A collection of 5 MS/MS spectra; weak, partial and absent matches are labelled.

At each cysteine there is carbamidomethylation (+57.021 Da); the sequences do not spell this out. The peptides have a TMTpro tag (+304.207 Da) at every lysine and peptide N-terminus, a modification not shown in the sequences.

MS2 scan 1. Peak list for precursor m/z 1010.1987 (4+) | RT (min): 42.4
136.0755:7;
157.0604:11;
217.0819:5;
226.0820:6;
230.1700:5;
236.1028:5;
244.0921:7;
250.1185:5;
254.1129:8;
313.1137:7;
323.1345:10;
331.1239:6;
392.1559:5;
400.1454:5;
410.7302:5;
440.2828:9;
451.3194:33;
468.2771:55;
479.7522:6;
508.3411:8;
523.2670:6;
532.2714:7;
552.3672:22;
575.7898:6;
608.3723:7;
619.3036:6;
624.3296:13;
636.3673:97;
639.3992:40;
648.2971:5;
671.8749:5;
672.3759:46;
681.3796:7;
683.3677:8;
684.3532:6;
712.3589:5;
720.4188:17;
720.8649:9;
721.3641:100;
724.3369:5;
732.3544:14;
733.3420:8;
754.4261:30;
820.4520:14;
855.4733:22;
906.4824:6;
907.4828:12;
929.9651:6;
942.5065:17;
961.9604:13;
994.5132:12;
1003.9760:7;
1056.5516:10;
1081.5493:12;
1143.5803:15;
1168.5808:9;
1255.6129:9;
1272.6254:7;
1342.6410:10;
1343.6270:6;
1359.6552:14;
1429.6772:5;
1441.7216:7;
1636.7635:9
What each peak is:
136.0755 → Y immonium
217.0819 → internal SE
313.1137 → internal ESN-H2O
331.1239 → internal ESN
440.2828 → a1+
451.3194 → y1+
468.2771 → b1+
552.3672 → y2+
608.3723 → a3+
636.3673 → b3+
639.3992 → y3+
648.2971 → internal PSSVNY
754.4261 → y4+
820.4520 → b5+
855.4733 → y5+
907.4828 → b6+
942.5065 → y6+
994.5132 → b7+
1003.9760 → y16++
1056.5516 → y7+
1081.5493 → b8+
1143.5803 → y8+
1168.5808 → b9+
1255.6129 → b10+
1272.6254 → y9+
1342.6410 → b11+
1359.6552 → y10+
1429.6772 → b12+
1636.7635 → y12+
Ranking: {"YPAPSSSSSSSSSSSSSS[Phospho]PSSVNYSESNSTDSTK": "weak", "YPAPSSSSSSSSSS[Phospho]SSSSPSSVNYSESNSTDSTK": "very weak", "YPAPSSSSSSSSSSS[Phospho]SSSPSSVNYSESNSTDSTK": "very weak", "YPAPSSSSSSSSSSSS[Phospho]SSPSSVNYSESNSTDSTK": "very weak"}

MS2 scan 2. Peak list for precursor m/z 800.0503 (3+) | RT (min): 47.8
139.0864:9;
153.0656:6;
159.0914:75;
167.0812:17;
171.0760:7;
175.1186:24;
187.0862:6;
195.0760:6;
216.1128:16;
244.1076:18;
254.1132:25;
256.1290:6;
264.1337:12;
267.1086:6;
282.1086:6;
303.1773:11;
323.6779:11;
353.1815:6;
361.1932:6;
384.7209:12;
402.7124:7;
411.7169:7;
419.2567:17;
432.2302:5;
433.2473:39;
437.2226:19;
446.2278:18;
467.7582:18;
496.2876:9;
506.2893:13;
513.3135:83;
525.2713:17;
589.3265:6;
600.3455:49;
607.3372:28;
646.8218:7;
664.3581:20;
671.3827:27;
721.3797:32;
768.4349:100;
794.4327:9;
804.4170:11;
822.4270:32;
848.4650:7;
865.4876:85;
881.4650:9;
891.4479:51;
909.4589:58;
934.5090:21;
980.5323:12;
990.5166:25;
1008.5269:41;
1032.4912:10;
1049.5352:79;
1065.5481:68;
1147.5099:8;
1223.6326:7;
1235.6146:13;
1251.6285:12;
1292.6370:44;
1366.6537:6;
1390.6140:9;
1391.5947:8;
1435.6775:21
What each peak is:
159.0914 → W immonium
175.1186 → y1+
216.1128 → internal GW-CO
244.1076 → internal GW
256.1290 → internal PAS
303.1773 → y2+
353.1815 → internal PPAS
384.7209 → y7++
419.2567 → b1+
433.2473 → y8++
467.7582 → y9-H3PO4++
496.2876 → y4-NH3+
506.2893 → b2+
513.3135 → y4+
525.2713 → y10-H3PO4++
589.3265 → b3-H2O+
600.3455 → y5+
607.3372 → b3+
646.8218 → y12-H3PO4++
664.3581 → b4+
671.3827 → y6+
721.3797 → b5+
768.4349 → y7+
794.4327 → a6+
804.4170 → b6-H2O+
822.4270 → b6+
848.4650 → y8-NH3+
865.4876 → y8+
881.4650 → a7+
891.4479 → b7-H2O+
909.4589 → b7+
934.5090 → y9-H3PO4+
980.5323 → a8+
990.5166 → b8-H2O+
1008.5269 → b8+
1032.4912 → y9+
1049.5352 → y10-H3PO4+
1065.5481 → b9+
1147.5099 → y10+
1223.6326 → a10+
1235.6146 → y11-H3PO4+
1251.6285 → b10+
1292.6370 → y12-H3PO4+
1366.6537 → b11+
1390.6140 → y12+
1435.6775 → b12-H3PO4+
Ranking: {"NSTGGTSVGWDS[Phospho]PPASPLQR": "very strong"}

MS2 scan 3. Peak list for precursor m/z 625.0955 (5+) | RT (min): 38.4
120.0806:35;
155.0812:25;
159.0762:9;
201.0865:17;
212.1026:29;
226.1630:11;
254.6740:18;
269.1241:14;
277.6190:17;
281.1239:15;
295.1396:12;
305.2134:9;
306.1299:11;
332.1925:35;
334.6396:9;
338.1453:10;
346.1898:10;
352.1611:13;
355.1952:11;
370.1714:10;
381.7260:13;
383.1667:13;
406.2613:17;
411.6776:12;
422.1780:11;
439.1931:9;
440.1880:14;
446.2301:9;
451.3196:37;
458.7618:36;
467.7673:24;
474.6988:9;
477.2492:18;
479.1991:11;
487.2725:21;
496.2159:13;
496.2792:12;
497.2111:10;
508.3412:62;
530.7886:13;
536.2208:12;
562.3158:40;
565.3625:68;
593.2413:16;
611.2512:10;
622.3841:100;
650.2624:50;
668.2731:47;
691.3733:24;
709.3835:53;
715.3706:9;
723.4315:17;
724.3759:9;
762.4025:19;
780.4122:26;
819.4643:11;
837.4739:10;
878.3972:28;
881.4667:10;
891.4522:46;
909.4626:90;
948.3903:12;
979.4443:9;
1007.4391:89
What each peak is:
120.0806 → F immonium
155.0812 → internal PG
159.0762 → internal SA
201.0865 → internal AE
212.1026 → internal PGG
226.1630 → y1++
254.6740 → y2++
269.1241 → internal PGGG
305.2134 → whole tag
370.1714 → internal PGGSA
381.7260 → y6-H2O++
383.1667 → internal PGGGGG
406.2613 → b1+
451.3196 → y1+
458.7618 → y8-H2O++
467.7673 → y8++
487.2725 → y9-H2O++
496.2792 → y9++
508.3412 → y2+
530.7886 → y10-H2O++
562.3158 → b3-H3PO4+
565.3625 → y3+
622.3841 → y4+
709.3835 → b4-H3PO4+
715.3706 → y15-H2O++
723.4315 → y5+
724.3759 → y15++
819.4643 → y7-H2O+
837.4739 → y7+
878.3972 → b5+
909.4626 → b6-H3PO4+
979.4443 → a6+
1007.4391 → b6+
Ranking: {"TS[Phospho]SFAEPGGGGGGGGGGPGGSASGPGGTGGGK": "weak", "TSS[Phospho]FAEPGGGGGGGGGGPGGSASGPGGTGGGK": "weak"}

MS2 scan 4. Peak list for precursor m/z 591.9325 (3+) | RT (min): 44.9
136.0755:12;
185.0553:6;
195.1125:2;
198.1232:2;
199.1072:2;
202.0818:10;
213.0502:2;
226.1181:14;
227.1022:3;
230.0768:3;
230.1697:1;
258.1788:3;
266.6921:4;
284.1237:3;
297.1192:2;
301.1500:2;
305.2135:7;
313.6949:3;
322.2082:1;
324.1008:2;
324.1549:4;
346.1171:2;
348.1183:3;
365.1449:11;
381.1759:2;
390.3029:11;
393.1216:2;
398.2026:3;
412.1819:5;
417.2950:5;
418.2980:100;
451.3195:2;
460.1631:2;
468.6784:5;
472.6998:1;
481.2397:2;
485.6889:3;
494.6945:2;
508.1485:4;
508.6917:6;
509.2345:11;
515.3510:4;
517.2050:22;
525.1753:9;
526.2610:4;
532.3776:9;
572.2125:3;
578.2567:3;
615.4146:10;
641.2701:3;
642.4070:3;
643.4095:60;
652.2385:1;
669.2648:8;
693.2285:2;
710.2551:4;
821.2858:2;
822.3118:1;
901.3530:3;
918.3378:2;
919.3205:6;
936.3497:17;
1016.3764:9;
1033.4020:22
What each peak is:
136.0755 → Y immonium
195.1125 → internal PP
198.1232 → internal PQ-CO
199.1072 → internal PE-CO
202.0818 → y2-H3PO4+
226.1181 → internal PQ
227.1022 → internal PE
284.1237 → internal PEG
305.2135 → whole tag
324.1008 → internal CY
324.1549 → internal PPE
346.1171 → internal GQC
365.1449 → y3-H3PO4+
381.1759 → internal PPEG
390.3029 → a1+
412.1819 → internal PEGQ
418.2980 → b1+
509.2345 → internal PPEGQ
515.3510 → b2+
525.1753 → y4-H3PO4+
572.2125 → internal PEGQC
615.4146 → a3+
643.4095 → b3+
669.2648 → internal PPEGQC
710.2551 → y6-H3PO4+
936.3497 → y8-H3PO4+
1033.4020 → y9-H3PO4+
Ranking: {"LPQPPEGQCYS[Phospho]N": "very strong"}

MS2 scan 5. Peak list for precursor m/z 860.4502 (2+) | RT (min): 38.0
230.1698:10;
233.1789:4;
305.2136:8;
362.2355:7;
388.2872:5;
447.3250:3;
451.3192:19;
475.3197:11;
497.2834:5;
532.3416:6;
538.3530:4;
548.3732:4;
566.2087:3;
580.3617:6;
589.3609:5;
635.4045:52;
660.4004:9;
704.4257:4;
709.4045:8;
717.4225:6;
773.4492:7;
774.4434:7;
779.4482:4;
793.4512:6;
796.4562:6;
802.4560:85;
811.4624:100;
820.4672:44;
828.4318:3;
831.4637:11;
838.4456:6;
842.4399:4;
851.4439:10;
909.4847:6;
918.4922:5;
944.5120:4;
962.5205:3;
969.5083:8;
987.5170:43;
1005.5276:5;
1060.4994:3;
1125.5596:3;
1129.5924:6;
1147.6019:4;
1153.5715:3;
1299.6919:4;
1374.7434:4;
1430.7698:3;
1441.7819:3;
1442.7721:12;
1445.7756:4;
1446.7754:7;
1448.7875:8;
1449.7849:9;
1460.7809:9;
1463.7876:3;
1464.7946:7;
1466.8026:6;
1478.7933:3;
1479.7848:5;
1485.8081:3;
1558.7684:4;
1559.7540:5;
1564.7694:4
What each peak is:
305.2136 → whole tag
362.2355 → b1+
447.3250 → a2+
451.3192 → y1+
475.3197 → b2+
532.3416 → b3+
538.3530 → y2+
589.3609 → b4+
635.4045 → y3+
660.4004 → b5+
704.4257 → y4-H3PO4+
717.4225 → b6+
774.4434 → b7+
811.4624 → precursor-H3PO4++
831.4637 → b8+
851.4439 → precursor-H2O++
918.4922 → b9+
962.5205 → y8-H3PO4+
987.5170 → b10-H3PO4+
1060.4994 → y8+
1147.6019 → y11-H3PO4+
Ranking: {"GLGGAGGGSS[Phospho]PSK": "very strong"}

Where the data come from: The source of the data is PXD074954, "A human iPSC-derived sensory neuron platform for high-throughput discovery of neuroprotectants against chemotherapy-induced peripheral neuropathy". The sample originates from Homo sapiens. Proteins were digested with trypsin. Run on Orbitrap Ascend, fragmented with HCD.